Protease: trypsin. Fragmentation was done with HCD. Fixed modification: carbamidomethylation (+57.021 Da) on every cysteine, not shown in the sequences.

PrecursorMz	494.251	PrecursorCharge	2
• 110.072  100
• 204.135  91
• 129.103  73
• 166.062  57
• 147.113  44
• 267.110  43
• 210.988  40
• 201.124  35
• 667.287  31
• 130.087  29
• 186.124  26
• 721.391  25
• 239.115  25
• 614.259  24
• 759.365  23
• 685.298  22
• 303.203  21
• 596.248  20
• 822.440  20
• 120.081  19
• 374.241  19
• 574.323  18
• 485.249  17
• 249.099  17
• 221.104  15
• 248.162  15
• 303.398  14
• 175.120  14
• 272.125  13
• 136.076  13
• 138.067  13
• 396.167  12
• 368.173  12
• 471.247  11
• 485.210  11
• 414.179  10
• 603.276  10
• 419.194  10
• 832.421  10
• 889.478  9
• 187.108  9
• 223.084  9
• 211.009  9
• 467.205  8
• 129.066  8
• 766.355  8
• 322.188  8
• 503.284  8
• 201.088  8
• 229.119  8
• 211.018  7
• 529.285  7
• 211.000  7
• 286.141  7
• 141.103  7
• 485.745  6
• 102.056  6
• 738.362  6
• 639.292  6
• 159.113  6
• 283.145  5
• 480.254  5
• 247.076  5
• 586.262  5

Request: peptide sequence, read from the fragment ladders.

For precursor m/z 494.251 and charge 2+: neutral mass 986.487 Da.

Reading the y ions from the C-terminus, with water plus a proton (19.018) as the start:
y1 147.113: +128.095 = K
y2 204.135: +57.022 = G
y3 303.203: +99.068 = V
y4 374.241: +71.038 = A
y5 503.284: +129.043 = E
y6 574.323: +71.039 = A
y7 721.391: +147.068 = F
y8 822.440: +101.049 = T
From the last y ion up to MH+: 165.05 = H with the terminal +27.99

b series, read from the N-terminus, beginning at a proton (1.007):
b1 166.062: +165.055 = H with the terminal +27.99
b2 267.110: +101.048 = T
b3 414.179: +147.069 = F
b5 614.259: +200.080 = perhaps A + E (order unknown)
b6 685.298: +71.039 = A
Last b -> MH+ - H2O (whole peptide): 284.19 = perhaps K + R (order unknown)

The matching sequence is (fo)-HTFAEAVGK, which has a calculated mass of 986.482 Da.

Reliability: 0.90
Marked peaks:
ion	m/z
imm E	102.056
imm H	110.072
imm F	120.081
y1-H2O	129.103
y1-NH3	130.087
a1	138.067
y1	147.113
b1	166.062
y2-H2O	186.124
y2-NH3	187.108
internal-AE	201.088
y2	204.135
a2	239.115
b2-H2O	249.099
b2	267.110
internal-AEA	272.125
y3	303.203
y4	374.241
b3-H2O	396.167
b3	414.179
internal-FAEA	419.194
b4-H2O	467.205
parent-H2O^2	485.249
y5	503.284
y6	574.323
a5	586.262
b5-H2O	596.248
b5	614.259
b6-H2O	667.287
b6	685.298
y7	721.391
b7-H2O	766.355
y8	822.440